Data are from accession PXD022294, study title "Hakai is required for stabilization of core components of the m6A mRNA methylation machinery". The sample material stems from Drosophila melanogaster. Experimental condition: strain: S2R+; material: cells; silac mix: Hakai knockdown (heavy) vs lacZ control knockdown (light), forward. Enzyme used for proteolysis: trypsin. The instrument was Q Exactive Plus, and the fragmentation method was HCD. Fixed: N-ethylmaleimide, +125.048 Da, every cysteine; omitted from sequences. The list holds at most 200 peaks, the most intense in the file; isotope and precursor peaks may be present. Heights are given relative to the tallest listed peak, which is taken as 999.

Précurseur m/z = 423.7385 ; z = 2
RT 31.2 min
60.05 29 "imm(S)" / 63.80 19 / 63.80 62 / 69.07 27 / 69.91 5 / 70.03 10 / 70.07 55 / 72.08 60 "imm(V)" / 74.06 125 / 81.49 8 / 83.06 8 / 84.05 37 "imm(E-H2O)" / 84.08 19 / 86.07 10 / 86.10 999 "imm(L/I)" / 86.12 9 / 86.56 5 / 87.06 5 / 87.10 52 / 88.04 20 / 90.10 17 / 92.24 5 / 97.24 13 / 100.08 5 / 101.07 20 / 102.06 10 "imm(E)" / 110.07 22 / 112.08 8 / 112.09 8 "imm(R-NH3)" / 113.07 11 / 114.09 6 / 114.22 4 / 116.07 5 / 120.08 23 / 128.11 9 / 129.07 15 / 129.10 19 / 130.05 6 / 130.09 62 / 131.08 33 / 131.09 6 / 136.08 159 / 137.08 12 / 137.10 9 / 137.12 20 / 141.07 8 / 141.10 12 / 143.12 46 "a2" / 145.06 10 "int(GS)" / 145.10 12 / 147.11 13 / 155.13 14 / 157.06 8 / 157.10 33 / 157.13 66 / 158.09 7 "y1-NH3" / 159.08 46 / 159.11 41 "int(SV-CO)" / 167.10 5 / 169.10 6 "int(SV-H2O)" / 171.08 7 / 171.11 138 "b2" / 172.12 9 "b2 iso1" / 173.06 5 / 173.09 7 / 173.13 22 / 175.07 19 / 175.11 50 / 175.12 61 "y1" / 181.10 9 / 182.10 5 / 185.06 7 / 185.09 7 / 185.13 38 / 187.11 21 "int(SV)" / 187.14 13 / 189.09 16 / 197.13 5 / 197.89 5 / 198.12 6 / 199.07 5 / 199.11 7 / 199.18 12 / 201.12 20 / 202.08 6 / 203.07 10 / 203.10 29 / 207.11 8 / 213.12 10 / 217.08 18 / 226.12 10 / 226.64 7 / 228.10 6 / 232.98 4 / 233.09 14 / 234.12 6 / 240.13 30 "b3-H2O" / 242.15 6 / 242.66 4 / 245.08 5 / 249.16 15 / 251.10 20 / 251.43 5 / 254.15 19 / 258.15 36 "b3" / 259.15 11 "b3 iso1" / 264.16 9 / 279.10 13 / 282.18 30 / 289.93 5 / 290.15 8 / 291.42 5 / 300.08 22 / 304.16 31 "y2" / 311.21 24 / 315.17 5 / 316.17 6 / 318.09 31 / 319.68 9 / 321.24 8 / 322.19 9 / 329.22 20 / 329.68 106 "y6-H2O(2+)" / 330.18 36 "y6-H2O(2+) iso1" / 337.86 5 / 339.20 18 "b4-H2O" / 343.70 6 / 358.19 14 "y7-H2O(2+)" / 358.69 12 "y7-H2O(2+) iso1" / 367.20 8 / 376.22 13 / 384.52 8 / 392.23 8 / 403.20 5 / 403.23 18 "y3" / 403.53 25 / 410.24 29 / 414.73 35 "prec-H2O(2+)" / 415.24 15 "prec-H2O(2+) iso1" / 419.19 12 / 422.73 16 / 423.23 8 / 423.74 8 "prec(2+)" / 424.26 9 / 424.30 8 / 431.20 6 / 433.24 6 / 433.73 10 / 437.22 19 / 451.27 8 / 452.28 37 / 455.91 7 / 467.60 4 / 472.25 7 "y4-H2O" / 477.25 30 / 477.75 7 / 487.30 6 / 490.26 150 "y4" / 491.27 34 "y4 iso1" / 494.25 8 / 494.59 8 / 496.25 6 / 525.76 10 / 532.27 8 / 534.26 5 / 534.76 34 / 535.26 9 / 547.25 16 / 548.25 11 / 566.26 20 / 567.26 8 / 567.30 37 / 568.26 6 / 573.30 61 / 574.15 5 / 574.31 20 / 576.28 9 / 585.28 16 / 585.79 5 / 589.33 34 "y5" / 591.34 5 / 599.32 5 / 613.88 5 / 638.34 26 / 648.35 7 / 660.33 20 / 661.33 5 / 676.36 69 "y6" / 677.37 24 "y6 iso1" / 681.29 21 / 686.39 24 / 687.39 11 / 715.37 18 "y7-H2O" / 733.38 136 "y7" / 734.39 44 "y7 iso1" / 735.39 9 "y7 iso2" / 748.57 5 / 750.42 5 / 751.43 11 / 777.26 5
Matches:
1. IGSVSVER (confidence 99%)
Modifications: none
Formula: C35H63N11O13
Error: +2.1 ppm
Intensity explained: 48%
Measured neutral mass: 845.462 Da
Order not shown by the fragments: none